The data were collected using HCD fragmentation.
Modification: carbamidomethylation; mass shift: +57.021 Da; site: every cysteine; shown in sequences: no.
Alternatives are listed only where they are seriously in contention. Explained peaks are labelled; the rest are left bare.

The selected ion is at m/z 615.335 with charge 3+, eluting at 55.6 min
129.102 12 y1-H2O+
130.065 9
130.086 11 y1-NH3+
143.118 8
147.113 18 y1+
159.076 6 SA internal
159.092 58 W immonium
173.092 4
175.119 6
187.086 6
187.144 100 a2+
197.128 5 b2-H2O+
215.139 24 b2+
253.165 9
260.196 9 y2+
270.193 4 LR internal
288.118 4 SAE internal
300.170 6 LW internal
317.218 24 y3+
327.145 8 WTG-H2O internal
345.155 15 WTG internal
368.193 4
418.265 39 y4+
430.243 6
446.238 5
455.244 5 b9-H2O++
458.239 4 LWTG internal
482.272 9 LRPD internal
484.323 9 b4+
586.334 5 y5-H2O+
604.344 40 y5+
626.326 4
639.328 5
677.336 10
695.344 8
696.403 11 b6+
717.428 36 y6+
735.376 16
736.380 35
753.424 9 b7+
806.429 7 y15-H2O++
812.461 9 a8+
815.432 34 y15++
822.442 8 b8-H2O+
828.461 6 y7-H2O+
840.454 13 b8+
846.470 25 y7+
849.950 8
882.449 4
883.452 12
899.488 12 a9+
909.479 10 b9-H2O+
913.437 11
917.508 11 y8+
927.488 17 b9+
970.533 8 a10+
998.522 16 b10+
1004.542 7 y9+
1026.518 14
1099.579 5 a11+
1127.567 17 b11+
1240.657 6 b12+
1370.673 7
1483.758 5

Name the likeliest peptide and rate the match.
TLLRPDGSSAELWTGIK
Probability correct: 99%
Could also be: none

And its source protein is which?
Selenoprotein H (SELENOH, Q8IZQ5), residues 82 to 98.

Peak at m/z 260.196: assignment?
That's y2+ at m/z 260.196, in other words the last 2 residues (IK), charge 1+.